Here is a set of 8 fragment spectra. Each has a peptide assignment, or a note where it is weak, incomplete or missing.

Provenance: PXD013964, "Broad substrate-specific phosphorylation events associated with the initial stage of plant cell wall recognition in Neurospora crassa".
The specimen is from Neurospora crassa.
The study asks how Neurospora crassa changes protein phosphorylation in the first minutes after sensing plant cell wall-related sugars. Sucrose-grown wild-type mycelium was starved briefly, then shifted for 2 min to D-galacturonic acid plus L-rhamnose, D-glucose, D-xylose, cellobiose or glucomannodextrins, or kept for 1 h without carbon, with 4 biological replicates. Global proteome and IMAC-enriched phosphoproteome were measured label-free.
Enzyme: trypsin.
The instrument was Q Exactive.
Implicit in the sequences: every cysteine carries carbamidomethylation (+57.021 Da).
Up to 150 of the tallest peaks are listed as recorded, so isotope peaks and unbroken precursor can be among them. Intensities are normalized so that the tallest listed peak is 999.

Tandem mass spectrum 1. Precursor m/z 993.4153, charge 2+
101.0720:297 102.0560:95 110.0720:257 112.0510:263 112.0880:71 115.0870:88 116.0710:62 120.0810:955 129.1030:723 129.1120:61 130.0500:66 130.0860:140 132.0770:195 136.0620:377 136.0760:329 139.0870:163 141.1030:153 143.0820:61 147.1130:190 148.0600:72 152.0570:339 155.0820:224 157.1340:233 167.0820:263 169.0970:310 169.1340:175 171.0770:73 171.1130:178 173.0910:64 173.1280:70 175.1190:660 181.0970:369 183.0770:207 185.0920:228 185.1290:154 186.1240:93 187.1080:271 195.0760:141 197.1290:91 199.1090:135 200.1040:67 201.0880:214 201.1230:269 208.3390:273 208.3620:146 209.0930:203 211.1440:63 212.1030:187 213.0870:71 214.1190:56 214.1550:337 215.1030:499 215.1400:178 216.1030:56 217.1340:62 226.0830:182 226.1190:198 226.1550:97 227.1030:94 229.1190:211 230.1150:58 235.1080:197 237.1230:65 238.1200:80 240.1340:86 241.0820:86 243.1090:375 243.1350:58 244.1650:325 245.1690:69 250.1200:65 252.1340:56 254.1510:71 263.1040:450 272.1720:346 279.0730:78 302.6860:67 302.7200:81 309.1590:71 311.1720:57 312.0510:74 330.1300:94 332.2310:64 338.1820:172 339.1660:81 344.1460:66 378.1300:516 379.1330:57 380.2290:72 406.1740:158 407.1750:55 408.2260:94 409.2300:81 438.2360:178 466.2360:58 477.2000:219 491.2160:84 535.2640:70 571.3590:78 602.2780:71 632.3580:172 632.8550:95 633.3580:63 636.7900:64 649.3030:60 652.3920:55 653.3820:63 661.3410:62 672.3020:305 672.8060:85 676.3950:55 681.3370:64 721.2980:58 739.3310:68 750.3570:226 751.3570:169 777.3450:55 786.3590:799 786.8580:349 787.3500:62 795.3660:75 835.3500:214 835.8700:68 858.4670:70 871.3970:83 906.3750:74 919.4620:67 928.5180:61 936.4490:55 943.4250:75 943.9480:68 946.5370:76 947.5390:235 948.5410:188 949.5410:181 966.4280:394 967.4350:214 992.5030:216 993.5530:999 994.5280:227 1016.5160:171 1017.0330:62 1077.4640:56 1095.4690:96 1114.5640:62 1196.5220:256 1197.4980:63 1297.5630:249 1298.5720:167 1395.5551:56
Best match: VDFDLTTESETNS(ph)QYR at M+1 (55%) or VDFDLTTESET(ph)NSQYR at M+1 (5%)
Fragment annotation (first sequence): 120.0810 F immonium, 175.1190 y1, 378.1300 internal DFD, 215.1030 b2, 966.4280 y8-H3PO4, 136.0760 Y immonium, 101.0720 Q immonium, 187.1080 a2, 1196.5220 y10-H3PO4, 1297.5630 y11-H3PO4, 750.3570 y6-H3PO4, 477.2000 b4, 967.4350 y8-H3PO4 13C, 338.1820 y2, 751.3570 y6-H3PO4 13C, 1298.5720 y11-H3PO4 13C, 1095.4690 y9-H3PO4, 102.0560 E immonium, 491.2160 internal DFDL, 112.0880 R-NH3 immonium, 535.2640 y4-H3PO4, 129.1120 R immonium, 649.3030 y5-H3PO4, 466.2360 y3, 379.1330 internal DFD 13C, 1395.5551 y11

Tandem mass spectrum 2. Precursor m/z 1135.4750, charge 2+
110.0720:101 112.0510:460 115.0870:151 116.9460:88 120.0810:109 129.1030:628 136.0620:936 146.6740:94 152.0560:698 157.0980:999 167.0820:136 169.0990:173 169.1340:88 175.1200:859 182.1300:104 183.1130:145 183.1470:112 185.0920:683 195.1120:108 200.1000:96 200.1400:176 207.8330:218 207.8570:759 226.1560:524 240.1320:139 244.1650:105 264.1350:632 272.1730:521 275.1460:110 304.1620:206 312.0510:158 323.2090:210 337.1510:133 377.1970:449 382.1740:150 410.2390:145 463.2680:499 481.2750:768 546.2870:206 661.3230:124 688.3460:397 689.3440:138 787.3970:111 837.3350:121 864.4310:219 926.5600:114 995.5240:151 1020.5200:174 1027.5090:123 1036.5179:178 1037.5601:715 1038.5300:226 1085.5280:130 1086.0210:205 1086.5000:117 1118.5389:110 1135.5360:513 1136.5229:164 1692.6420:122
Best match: SPPKAPTDDDESTTS(ph)DIEER (30%) or SPPKAPT(ph)DDDESTTSDIEER (25%) or SPPKAPTDDDES(ph)TTSDIEER (15%) or SPPKAPTDDDEST(ph)TSDIEER (10%)
Fragment annotation (first sequence): 157.0980 a2, 175.1200 y1, 481.2750 b5, 185.0920 b2, 264.1350 b3-H2O, 463.2680 b5-H2O, 323.2090 internal PPK, 304.1620 y2, 546.2870 y4, 410.2390 b4, 167.0820 b2-H2O, 661.3230 y5, 1692.6420 y14, 1086.5000 precursor-H3PO4^2

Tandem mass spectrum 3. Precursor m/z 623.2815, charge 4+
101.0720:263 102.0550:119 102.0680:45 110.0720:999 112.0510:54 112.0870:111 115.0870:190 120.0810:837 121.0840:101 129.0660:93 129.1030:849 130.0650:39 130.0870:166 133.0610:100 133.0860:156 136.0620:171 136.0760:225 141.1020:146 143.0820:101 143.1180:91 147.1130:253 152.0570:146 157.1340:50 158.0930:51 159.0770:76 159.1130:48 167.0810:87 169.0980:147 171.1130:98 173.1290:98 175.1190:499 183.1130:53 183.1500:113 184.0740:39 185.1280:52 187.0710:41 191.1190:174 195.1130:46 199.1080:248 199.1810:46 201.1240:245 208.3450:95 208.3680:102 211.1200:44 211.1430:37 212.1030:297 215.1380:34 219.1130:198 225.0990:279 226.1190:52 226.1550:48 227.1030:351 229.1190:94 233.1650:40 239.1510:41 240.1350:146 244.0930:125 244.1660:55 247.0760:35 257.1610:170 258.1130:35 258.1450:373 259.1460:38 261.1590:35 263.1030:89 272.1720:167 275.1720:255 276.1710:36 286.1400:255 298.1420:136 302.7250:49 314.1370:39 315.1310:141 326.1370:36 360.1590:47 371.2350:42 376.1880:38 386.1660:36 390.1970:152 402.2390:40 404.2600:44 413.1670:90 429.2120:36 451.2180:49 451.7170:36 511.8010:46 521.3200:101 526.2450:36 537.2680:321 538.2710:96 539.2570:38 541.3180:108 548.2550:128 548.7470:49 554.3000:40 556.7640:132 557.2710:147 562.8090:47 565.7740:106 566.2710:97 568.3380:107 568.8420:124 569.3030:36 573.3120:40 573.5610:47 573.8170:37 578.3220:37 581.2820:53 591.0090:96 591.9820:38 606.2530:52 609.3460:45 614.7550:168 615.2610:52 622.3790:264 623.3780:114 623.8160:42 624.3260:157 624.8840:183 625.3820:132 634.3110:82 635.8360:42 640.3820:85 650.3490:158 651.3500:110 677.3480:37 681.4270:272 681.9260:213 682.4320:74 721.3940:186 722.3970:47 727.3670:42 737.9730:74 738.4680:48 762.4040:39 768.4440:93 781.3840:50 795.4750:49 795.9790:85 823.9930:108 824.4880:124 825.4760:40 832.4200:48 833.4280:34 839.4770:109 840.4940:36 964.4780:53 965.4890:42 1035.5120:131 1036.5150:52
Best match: HSHTSKTGT(ph)PNPEADQALFDQK at M+1 (45%) or HSHTS(ph)KTGTPNPEADQALFDQK at M+1 (15%) or HSHT(ph)SKTGTPNPEADQALFDQK at M+1 (10%) or HSHTSKT(ph)GTPNPEADQALFDQK at M+1 (10%)
Fragment annotation (first sequence): 110.0720 H immonium, 129.1030 y1-H2O, 120.0810 F immonium, 258.1450 y2-NH3, 537.2680 y4, 225.0990 b2, 101.0720 Q immonium, 275.1720 y2, 147.1130 y1, 721.3940 y6, 257.1610 y2-H2O, 614.7550 b11^2, 130.0870 y1-NH3, 650.3490 y5, 390.1970 y3, 315.1310 internal ADQ, 298.1420 internal PEA, 1035.5120 y9, 102.0550 E immonium, 651.3500 y5 13C, 565.7740 b11-H3PO4^2, 121.0840 F immonium 13C, 566.2710 b11-H3PO4^2 13C, 538.2710 y4 13C, 413.1670 internal PEAD, 964.4780 y8, 606.2530 b11-NH3^2, 1036.5150 y9 13C, 615.2610 b11^2 13C, 832.4200 y7-NH3, 722.3970 y6 13C, 965.4890 y8 13C, 259.1460 y2-NH3 13C, 376.1880 internal LFD, 386.1660 internal ADQA, 833.4280 y7-NH3 13C

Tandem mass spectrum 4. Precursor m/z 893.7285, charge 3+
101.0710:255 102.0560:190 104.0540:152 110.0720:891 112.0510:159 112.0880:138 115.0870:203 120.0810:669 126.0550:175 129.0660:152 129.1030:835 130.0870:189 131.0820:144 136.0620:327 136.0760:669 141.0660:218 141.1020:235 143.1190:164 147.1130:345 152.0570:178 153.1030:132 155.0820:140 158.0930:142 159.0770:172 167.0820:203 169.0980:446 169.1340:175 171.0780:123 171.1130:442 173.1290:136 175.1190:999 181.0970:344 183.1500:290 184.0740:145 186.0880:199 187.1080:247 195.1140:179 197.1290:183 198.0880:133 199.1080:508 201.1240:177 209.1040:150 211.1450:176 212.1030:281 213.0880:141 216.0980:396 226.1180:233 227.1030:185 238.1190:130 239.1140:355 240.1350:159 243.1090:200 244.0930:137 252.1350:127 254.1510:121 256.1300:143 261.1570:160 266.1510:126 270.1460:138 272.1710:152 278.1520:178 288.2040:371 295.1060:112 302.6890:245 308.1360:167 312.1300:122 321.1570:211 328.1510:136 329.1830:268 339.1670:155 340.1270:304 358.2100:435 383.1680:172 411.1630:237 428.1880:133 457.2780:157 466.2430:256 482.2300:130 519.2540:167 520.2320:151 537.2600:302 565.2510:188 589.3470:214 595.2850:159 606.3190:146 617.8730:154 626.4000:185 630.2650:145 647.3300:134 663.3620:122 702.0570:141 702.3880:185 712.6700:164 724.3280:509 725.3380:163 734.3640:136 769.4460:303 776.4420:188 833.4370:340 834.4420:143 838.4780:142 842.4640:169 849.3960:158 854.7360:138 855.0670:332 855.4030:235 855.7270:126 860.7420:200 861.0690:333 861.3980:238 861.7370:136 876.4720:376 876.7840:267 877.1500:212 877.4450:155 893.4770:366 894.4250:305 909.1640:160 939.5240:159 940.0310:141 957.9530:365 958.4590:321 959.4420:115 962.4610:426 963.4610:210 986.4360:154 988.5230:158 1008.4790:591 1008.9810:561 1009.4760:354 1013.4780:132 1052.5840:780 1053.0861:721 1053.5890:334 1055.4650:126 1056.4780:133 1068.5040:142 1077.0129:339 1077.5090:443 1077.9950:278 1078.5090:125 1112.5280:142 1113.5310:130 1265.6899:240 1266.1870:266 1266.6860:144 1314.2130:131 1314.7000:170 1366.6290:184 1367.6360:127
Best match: GGAGNAHTYTQRPTLS(ph)FDEEYQR at M+1 (85%) or GGAGNAHTYTQRPT(ph)LSFDEEYQR at M+1 (10%)
Modifications: phosphorylation on S16 | Formula: C111H165N34O42P | Calculated monoisotopic mass: 2677.1558 Da | Bond coverage: 9 of 22
Fragment annotation (first sequence): 175.1190 y1, 110.0720 H immonium, 136.0760 Y immonium, 120.0810 F immonium, 1008.4790 y16-H3PO4^2, 1008.9810 y16-H3PO4^2 13C, 724.3280 y5, 1077.5090 y17-H3PO4^2 13C, 957.9530 y15-H3PO4^2, 1009.4760 y16-H3PO4^2 13C2, 1077.0129 y17-H3PO4^2, 861.0690 precursor-H3PO4^3 13C, 958.4590 y15-H3PO4^2 13C, 340.1270 b5-NH3, 466.2430 y3, 101.0710 Q immonium, 861.3980 precursor-H3PO4^3 13C2, 411.1630 b6-NH3, 860.7420 precursor-H3PO4^3, 243.1090 b4, 186.0880 b3, 102.0560 E immonium, 565.2510 b7, 1366.6290 y11-H3PO4, 725.3380 y5 13C, 595.2850 y4, 986.4360 y7, 158.0930 a3, 1112.5280 y18-H3PO4^2, 112.0880 R-NH3 immonium, 861.7370 precursor-H3PO4^3 13C3, 428.1880 b6, 1367.6360 y11-H3PO4 13C

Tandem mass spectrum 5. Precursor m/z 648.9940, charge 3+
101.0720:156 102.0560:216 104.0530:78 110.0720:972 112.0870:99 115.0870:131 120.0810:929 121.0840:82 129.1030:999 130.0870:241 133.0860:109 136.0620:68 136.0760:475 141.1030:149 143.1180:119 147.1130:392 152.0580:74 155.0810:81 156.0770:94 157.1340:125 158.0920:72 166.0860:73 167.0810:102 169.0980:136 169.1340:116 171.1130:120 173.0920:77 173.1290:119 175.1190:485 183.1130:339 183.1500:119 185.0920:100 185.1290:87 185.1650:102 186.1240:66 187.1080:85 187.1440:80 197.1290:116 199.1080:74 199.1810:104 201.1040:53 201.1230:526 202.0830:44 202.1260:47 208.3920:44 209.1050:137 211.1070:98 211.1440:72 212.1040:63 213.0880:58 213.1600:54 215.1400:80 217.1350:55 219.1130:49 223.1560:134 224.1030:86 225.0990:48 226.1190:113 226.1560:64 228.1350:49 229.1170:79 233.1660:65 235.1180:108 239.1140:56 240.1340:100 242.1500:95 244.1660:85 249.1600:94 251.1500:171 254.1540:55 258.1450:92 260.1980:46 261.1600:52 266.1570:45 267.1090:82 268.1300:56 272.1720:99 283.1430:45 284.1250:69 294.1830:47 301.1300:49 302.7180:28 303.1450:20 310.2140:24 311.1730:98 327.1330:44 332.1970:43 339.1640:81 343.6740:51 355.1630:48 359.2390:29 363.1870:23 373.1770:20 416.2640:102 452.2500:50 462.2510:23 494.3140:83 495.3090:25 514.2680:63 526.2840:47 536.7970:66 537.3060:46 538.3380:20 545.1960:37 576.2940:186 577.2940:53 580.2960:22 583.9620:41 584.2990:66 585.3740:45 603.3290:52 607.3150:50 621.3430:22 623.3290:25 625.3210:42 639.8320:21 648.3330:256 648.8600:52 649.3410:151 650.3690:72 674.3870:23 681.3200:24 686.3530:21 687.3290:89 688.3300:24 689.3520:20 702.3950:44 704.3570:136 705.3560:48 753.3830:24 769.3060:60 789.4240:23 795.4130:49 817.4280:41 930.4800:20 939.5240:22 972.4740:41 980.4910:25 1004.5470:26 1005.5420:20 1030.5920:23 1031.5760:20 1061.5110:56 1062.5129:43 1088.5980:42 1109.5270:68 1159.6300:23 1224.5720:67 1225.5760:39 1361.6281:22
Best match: EVGALLHYDEIQCGLAR at M+1 (90%)
Modifications: only the fixed ones | Formula: C84H134N24O27S | Calculated monoisotopic mass: 1942.9571 Da | Bond coverage: 10 of 16
Fragment annotation: 110.0720 H immonium, 201.1230 a2, 175.1190 y1, 136.0760 Y immonium, 102.0560 a1, 576.2940 y5, 101.0720 Q immonium, 704.3570 y6, 416.2640 y4, 112.0870 R-NH3 immonium, 211.1070 b2-H2O, 242.1500 internal GAL, 258.1450 a3, 687.3290 y6-NH3, 339.1640 b4-H2O, 229.1170 b2, 158.0920 y1-NH3, 1109.5270 b10-H2O, 1224.5720 y10, 1061.5110 y9, 268.1300 b3-H2O, 577.2940 y5 13C, 452.2500 b5-H2O, 228.1350 internal VGA, 705.3560 y6 13C, 202.1260 a2 13C, 702.3950 b7-H2O, 1062.5129 y9 13C, 817.4280 y7, 1225.5760 y10 13C, 359.2390 y3, 980.4910 b9-H2O, 688.3300 y6-NH3 13C, 681.3200 y11^2, 1361.6281 y11

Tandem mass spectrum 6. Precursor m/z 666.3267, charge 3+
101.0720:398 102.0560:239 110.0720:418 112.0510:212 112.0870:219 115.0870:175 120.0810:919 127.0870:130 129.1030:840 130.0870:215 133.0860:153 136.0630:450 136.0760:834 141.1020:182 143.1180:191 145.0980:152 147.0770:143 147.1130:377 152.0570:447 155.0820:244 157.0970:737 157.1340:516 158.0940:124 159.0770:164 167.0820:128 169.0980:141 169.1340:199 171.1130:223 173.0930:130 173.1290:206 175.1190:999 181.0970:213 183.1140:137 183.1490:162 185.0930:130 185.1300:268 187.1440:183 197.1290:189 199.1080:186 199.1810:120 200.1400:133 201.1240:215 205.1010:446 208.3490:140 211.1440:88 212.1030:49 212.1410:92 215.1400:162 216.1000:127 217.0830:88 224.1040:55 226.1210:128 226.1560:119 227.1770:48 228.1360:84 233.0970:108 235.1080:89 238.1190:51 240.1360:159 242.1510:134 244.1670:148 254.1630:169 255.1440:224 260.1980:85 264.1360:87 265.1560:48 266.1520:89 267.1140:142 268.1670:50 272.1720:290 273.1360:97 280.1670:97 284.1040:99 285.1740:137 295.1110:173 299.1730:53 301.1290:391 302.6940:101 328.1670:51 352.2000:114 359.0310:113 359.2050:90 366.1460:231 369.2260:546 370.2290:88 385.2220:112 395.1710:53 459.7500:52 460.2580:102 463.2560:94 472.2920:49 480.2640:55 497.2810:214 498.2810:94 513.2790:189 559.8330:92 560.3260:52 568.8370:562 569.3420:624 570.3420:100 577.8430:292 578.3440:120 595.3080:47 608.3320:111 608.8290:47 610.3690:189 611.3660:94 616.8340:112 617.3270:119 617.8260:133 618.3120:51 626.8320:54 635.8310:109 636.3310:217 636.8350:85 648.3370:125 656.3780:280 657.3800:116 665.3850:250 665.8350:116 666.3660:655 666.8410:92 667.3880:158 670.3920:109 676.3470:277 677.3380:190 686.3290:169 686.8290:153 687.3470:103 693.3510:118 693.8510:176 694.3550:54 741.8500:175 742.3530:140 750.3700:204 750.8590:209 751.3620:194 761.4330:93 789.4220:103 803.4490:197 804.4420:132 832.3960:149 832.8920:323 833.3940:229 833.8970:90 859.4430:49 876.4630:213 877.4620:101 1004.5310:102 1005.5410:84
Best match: RIDQYLSS(ph)SQQIQPPR at M+1 (90%)
Modifications: phosphorylation on S8 | Formula: C82H135N26O30P | Calculated monoisotopic mass: 1994.9575 Da | Bond coverage: 10 of 15
Fragment annotation: 175.1190 y1, 136.0760 Y immonium, 369.2260 y3, 101.0720 Q immonium, 272.1720 y2, 676.3470 b5, 255.1440 y2-NH3, 112.0870 R-NH3 immonium, 497.2810 y4, 876.4630 b7, 513.2790 b4, 610.3690 y5, 693.8510 y12-H3PO4^2 13C, 741.8500 b12-NH3^2, 254.1630 y2-H2O, 742.3530 b12-NH3^2 13C, 127.0870 b2-NH3^2, 158.0940 y1-NH3, 693.3510 y12-H3PO4^2, 352.2000 y3-NH3, 385.2220 b3, 789.4220 b6, 877.4620 b7 13C, 498.2810 y4 13C, 761.4330 a6, 370.2290 y3 13C, 480.2640 y4-NH3, 694.3550 y12-H3PO4^2 13C2, 859.4430 b7-NH3

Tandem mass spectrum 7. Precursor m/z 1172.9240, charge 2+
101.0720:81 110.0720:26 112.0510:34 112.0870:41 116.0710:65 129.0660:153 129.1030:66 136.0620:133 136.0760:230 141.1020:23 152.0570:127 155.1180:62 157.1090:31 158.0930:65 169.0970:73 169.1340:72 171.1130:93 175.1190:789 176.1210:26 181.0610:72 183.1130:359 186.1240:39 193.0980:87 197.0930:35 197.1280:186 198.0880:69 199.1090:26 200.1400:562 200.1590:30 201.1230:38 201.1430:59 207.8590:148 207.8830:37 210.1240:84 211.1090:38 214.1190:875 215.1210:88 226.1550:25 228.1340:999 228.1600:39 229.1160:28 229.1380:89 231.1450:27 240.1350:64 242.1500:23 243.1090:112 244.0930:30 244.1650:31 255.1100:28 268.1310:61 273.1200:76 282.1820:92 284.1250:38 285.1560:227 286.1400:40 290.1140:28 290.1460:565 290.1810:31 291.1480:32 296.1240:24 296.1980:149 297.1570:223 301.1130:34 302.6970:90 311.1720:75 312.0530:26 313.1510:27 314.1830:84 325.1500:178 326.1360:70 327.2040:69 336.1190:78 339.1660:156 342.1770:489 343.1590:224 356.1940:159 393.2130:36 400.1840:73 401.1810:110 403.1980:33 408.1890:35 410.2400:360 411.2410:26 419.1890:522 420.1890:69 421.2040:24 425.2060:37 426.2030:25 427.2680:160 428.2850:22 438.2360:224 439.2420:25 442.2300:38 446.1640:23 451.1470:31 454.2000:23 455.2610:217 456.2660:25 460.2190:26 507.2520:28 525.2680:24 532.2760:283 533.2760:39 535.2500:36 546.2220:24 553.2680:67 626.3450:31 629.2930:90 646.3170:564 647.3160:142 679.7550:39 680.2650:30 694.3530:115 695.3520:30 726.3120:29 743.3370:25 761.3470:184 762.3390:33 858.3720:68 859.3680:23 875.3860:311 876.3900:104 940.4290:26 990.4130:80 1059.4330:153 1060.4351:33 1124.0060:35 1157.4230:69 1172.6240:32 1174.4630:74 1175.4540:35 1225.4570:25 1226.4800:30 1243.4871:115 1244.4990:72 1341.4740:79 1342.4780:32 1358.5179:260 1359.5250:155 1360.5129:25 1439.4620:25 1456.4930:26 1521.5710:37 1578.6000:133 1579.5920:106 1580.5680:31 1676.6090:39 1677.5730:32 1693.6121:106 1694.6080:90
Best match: GAVNIDGYDS(ph)DS(ph)DNDNLEDR at M+1 (95%) or GAVNIDGY(ph)DSDS(ph)DNDNLEDR at M+1 (5%)
Modifications: phosphorylation on S10 and phosphorylation on S12 | Formula: C86H132N26O47P2 | Calculated monoisotopic mass: 2342.8213 Da | Bond coverage: 12 of 19
Fragment annotation (first sequence): 228.1340 b3, 214.1190 internal VN, 175.1190 y1, 290.1460 y2, 646.3170 y5, 200.1400 a3, 419.1890 y3, 342.1770 b4, 875.3860 y7, 532.2760 y4, 136.0760 Y immonium, 285.1560 internal AVN, 438.2360 b5-NH3, 343.1590 internal NID, 455.2610 b5, 761.3470 y6, 325.1500 b4-NH3, 427.2680 a5, 1059.4330 y9-H3PO4, 129.0660 b2, 647.3160 y5 13C, 401.1810 y3-H2O, 876.3900 y7 13C, 171.1130 internal AV, 629.2930 y5-NH3, 229.1380 b3 13C, 215.1210 internal VN 13C, 314.1830 a4, 210.1240 b3-H2O, 101.0720 a2, 990.4130 y8, 336.1190 internal DGY, 273.1200 y2-NH3, 400.1840 internal NIDG, 420.1890 y3 13C, 327.2040 internal VNI, 158.0930 y1-NH3, 201.1430 a3 13C, 112.0870 R-NH3 immonium, 286.1400 internal IDG, 533.2760 y4 13C, 186.1240 internal VN-CO, 442.2300 internal VNID, 1060.4351 y9-H3PO4 13C, 291.1480 y2 13C, 157.1090 y1-H2O, 451.1470 internal DGYD, 176.1210 y1 13C, 1456.4930 y12-H3PO4, 456.2660 b5 13C, 439.2420 b5-NH3 13C, 743.3370 y6-H2O

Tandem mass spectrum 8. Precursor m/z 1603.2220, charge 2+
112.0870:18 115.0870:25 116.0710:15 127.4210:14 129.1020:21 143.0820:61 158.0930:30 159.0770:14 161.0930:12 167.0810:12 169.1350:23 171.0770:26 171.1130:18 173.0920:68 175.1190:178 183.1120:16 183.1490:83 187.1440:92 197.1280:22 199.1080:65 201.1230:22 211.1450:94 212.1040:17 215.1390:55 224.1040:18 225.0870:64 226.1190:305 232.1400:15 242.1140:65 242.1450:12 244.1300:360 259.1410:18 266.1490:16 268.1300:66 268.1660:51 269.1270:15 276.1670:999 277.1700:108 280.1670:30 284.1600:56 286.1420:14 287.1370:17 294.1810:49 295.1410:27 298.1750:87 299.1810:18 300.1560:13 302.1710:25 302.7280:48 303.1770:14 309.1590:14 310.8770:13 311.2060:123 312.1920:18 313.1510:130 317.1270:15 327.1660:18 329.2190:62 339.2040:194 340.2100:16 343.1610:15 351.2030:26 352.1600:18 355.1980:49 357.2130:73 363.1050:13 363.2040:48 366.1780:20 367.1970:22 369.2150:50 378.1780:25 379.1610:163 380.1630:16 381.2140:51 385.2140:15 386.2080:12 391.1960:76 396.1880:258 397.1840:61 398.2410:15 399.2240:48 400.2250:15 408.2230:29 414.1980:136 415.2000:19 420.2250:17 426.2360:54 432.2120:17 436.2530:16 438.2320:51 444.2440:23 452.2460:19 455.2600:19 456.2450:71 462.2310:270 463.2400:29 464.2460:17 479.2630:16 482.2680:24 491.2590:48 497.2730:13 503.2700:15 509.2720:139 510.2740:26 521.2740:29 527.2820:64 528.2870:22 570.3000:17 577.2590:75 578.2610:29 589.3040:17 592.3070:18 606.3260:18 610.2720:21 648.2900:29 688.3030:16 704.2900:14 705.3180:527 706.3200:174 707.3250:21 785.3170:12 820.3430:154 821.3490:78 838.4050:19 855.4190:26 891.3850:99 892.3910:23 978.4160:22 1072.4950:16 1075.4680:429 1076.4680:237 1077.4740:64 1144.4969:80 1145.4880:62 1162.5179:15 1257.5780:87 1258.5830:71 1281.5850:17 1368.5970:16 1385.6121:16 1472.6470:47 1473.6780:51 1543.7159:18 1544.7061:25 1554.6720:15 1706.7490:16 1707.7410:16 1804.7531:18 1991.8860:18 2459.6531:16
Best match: AATISTPLSASNGLDYASQLS(ph)PSADGADADTR at M+2 (98%)
Modifications: phosphorylation on S21 | Formula: C129H208N37O56P | Calculated monoisotopic mass: 3202.4303 Da | Bond coverage: 16 of 31
Fragment annotation: 276.1670 y2, 705.3180 y7, 1075.4680 y11, 244.1300 b3, 226.1190 b3-H2O, 462.2310 y4, 1076.4680 y11 13C, 339.2040 b4-H2O, 175.1190 y1, 706.3200 y7 13C, 820.3430 y8, 277.1700 y2 13C, 891.3850 y9, 211.1450 internal PL, 187.1440 internal TI-CO, 1257.5780 y13-H3PO4, 298.1750 internal PLS, 183.1490 internal PL-CO, 1144.4969 y12-H3PO4, 821.3490 y8 13C, 391.1960 y3, 577.2590 y5, 357.2130 b4, 1258.5830 y13-H3PO4 13C, 456.2450 internal PLSAS, 173.0920 internal AT, 268.1300 internal STP-H2O, 199.1080 internal TP, 527.2820 b6-H2O, 1077.4740 y11 13C2, 329.2190 a4, 143.0820 b2, 284.1600 internal TIS-H2O, 215.1390 internal TI, 426.2360 b5-H2O, 369.2150 internal PLSA, 294.1810 internal TPL-H2O, 399.2240 internal ISTP, 1472.6470 y15-H3PO4, 158.0930 y1-NH3, 280.1670 internal PLS-H2O, 648.2900 y6, 578.2610 y5 13C, 302.1710 internal TIS, 115.0870 a2, 1544.7061 y16-H3PO4 13C, 444.2440 b5, 892.3910 y9 13C, 528.2870 b6-H2O 13C, 201.1230 internal IS, 978.4160 y10, 197.1280 internal TI-H2O, 707.3250 y7 13C2, 1543.7159 y16-H3PO4, 259.1410 y2-NH3, 112.0870 R-NH3 immonium, 1991.8860 y20-H3PO4, 1804.7531 y17, 299.1810 internal PLS 13C, 171.1130 internal GL, 312.1920 internal TPL, 287.1370 internal ASQ, 1706.7490 y17-H3PO4, 340.2100 b4-H2O 13C, 183.1120 internal IS-H2O, 1707.7410 y17-H3PO4 13C, 269.1270 internal ASQ-H2O, 400.2250 internal ISTP 13C, 286.1420 internal STP, 159.0770 internal SA